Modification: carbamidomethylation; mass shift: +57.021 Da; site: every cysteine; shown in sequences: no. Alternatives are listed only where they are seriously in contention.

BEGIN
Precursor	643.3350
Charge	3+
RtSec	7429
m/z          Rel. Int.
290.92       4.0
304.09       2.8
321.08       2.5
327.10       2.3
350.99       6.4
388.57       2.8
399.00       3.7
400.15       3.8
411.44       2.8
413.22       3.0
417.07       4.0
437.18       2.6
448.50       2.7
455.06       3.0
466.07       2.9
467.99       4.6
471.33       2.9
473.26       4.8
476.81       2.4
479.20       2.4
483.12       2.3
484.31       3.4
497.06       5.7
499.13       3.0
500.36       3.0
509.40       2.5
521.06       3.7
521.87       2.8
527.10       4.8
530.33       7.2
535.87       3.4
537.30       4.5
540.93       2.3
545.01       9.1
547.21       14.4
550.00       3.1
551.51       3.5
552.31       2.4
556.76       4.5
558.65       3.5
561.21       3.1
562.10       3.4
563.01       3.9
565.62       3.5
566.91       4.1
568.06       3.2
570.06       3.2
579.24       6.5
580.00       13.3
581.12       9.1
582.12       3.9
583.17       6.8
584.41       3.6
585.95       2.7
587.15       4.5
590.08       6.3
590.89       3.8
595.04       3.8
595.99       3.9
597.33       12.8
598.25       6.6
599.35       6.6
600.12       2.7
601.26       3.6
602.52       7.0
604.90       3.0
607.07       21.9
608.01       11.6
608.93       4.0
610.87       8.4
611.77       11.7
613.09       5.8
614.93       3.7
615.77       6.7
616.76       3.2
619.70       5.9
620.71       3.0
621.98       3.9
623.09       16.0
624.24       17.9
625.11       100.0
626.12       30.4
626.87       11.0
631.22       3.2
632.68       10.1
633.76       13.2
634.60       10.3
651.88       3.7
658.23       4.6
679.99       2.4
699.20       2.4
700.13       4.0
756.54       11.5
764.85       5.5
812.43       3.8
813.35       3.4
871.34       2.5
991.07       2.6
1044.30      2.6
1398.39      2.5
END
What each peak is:
mz,ion
304.09,y2+
530.33,y4+
699.20,b7+
812.43,b8+
756.54,b14++
Sequences that fit:
  GENVADLIEDTLQILER (0.90)
Modifications: none
Precursor error: -3.5 ppm
Matched intensity: 4%
Bond coverage: 5 of 16
Order not fixed by the main ion series: G1-L7, E9-Q13, E16-R17

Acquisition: Source organism: Pieris rapae rapae. The sample: health: wild-caught adult male. Protein digestion was performed with trypsin. The instrument was Orbitrap Fusion Lumos, and the fragmentation method was CID. The fragment scans are low resolution (about ±0.5 m/z).